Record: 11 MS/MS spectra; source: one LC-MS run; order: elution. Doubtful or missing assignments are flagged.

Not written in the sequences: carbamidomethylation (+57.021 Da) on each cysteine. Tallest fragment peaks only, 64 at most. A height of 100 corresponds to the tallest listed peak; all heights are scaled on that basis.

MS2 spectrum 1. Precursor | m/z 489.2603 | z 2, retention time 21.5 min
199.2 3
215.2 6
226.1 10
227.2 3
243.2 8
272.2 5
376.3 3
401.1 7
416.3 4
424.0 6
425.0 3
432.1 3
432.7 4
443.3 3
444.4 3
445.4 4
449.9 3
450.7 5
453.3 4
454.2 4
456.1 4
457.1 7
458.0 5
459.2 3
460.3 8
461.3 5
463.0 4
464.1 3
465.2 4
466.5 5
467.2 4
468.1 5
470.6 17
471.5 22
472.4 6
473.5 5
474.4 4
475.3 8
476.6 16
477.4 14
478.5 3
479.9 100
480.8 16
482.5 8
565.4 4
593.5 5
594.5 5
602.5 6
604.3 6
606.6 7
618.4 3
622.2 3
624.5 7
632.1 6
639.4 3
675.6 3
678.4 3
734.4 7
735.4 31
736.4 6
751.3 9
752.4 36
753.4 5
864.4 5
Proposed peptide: NQMTEVKK
Confidence: long shot, 35%
Peaks accounted for: 479.9 = precursor-H2O++, 735.4 = y6, 226.1 = b2-NH3, 475.3 = b4, 243.2 = b2, 215.2 = a2, 736.4 = y6 iso1, 604.3 = b5

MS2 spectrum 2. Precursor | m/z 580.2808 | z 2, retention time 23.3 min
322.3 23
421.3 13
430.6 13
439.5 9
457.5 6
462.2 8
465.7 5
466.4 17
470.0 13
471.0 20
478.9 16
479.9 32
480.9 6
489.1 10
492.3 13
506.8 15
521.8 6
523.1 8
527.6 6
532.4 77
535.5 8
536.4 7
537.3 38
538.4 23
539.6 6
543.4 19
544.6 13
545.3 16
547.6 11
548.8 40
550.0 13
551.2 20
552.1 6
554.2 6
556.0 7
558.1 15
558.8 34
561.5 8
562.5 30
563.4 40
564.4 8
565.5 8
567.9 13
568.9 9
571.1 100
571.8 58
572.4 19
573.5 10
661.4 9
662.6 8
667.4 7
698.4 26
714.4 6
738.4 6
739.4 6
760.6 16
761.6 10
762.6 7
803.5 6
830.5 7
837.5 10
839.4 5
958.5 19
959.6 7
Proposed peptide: no peptide assigned

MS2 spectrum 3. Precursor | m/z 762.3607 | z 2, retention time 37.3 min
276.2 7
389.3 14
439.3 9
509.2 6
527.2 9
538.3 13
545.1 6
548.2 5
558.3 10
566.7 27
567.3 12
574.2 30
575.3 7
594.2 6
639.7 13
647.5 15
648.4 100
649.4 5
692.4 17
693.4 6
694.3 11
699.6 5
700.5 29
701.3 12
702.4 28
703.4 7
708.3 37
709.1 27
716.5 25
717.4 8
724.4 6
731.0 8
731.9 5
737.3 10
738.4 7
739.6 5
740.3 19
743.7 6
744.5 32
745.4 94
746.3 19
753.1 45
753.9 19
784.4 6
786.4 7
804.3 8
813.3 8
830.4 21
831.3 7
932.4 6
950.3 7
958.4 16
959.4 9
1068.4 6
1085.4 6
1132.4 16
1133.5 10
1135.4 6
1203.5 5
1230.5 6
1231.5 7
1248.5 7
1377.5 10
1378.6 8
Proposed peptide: no confident match

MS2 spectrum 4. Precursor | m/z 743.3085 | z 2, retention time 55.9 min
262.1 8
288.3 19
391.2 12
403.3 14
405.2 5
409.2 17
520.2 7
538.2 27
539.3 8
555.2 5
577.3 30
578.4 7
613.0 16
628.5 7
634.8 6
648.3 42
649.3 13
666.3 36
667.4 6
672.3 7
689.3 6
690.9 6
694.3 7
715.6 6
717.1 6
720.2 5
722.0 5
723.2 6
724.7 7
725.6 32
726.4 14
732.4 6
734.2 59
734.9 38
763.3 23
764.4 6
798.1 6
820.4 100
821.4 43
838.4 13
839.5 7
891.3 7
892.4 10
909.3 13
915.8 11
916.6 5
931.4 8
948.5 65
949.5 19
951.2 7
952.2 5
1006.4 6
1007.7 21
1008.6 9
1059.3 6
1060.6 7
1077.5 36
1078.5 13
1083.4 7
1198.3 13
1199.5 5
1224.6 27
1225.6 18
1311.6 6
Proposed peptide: no peptide assigned

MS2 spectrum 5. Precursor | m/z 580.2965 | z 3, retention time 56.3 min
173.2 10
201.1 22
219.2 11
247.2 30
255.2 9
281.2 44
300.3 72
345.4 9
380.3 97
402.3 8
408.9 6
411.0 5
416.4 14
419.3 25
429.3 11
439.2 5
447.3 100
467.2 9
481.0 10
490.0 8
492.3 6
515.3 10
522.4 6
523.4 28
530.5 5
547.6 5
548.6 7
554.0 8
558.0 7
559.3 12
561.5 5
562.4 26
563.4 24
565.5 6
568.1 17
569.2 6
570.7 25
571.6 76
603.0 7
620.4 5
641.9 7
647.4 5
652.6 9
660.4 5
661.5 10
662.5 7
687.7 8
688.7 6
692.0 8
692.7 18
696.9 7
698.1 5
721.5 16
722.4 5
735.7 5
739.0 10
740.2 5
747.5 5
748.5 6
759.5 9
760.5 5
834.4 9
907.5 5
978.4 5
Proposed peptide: unidentified

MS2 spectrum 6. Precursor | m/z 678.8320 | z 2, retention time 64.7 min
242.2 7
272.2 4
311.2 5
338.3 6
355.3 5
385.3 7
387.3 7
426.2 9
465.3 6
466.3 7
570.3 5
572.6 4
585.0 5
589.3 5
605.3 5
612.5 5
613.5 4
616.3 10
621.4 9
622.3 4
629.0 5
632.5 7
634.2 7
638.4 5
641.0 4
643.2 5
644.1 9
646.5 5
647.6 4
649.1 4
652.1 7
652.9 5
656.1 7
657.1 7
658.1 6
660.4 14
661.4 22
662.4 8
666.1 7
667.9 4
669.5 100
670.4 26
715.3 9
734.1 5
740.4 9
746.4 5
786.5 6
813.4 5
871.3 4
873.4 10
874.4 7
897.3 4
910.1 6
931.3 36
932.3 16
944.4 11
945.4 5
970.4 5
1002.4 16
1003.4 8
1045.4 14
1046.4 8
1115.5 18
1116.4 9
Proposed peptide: IQIAPDGSGMPDR
Confidence: very likely, 90%
Calculated mass: 1355.6503 Da
Backbone bonds with an ion: 5 of 12
Taxon: Magallana gigas
Peaks accounted for: 669.5 = precursor-H2O++, 931.3 = y9, 1115.5 = y11, 932.3 = y9 iso1, 1002.4 = y10, 621.4 = b6-NH3, 1116.4 = y11 iso1, 426.2 = b4, 1003.4 = y10 iso1, 466.3 = y9++, 242.2 = b2, 387.3 = y3, 338.3 = b3-NH3, 970.4 = b10, 355.3 = b3, 638.4 = b6, 272.2 = y2-H2O

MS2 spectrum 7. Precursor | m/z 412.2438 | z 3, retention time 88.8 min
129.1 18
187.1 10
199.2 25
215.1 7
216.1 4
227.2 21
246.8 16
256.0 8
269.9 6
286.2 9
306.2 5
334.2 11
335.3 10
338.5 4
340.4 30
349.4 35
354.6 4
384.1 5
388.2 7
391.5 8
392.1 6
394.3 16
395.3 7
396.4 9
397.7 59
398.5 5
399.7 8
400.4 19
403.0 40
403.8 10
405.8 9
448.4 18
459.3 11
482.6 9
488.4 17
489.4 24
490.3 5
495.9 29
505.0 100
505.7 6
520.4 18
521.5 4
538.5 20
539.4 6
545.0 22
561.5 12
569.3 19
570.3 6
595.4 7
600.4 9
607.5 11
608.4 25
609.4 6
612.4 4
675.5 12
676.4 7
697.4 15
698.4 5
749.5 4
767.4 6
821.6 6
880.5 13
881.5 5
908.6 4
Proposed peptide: unknown

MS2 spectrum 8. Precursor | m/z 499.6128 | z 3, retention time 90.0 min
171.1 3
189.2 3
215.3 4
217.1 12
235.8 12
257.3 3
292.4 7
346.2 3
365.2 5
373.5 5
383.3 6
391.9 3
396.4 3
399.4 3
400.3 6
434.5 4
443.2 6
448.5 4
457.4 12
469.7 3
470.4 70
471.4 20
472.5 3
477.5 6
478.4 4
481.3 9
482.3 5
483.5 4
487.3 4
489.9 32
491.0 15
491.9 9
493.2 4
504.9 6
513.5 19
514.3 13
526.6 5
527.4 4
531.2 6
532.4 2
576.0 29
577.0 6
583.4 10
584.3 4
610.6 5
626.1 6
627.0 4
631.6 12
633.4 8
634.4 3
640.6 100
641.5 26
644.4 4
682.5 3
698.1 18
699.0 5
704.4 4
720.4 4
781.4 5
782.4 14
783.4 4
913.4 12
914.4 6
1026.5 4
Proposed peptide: unidentified

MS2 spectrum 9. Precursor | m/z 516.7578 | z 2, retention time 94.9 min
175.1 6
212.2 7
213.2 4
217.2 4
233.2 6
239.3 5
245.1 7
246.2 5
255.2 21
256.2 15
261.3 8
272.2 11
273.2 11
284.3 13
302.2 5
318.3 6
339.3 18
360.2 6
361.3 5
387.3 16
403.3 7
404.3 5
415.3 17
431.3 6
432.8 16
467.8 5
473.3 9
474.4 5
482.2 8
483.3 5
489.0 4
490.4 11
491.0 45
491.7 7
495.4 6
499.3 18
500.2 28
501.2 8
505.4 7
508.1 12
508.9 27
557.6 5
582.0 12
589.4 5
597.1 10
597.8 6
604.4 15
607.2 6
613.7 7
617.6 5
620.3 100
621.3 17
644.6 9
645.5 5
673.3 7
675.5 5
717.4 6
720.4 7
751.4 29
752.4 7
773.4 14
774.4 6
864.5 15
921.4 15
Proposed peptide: not identified

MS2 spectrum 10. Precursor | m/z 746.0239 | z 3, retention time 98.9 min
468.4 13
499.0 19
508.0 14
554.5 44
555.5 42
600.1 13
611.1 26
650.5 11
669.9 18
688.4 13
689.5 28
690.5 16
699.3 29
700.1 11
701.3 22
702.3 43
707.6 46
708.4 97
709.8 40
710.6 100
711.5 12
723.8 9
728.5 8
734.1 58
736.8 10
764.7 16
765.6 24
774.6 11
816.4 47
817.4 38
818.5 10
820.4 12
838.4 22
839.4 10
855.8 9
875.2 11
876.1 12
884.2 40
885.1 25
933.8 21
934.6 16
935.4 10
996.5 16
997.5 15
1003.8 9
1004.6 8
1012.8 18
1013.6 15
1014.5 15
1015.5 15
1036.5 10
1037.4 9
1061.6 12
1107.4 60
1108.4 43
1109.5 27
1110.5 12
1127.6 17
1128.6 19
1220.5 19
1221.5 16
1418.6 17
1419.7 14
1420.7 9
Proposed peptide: no peptide assigned

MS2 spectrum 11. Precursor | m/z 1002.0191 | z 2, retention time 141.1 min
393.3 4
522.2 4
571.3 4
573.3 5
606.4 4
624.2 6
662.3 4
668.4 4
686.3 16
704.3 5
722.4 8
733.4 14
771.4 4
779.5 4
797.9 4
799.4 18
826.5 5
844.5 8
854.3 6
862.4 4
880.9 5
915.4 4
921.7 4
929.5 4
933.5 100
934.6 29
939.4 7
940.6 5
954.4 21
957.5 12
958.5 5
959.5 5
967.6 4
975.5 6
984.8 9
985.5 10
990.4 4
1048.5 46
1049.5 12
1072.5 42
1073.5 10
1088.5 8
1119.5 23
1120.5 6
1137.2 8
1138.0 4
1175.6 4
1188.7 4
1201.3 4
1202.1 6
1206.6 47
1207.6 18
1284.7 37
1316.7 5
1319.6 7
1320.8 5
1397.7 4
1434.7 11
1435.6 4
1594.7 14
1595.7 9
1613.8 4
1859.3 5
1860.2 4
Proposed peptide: not identified

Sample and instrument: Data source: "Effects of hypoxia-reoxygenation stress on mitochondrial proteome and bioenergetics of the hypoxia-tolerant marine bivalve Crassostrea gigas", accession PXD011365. This one is from Magallana gigas. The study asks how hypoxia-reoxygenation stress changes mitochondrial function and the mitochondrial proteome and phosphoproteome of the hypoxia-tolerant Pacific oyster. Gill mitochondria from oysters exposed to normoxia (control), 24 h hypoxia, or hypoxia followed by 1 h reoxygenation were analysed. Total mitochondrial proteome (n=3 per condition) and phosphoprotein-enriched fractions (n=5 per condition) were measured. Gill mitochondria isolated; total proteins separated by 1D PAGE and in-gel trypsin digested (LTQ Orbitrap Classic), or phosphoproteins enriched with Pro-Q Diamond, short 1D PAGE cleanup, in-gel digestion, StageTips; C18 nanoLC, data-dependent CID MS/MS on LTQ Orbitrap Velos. Recorded for this sample: material: gill mitochondria; extract: phosphoprotein-enriched mitochondrial proteins. Proteins were digested with trypsin. Fragmentation type: CID. The fragment scans are low resolution (about ±0.5 m/z).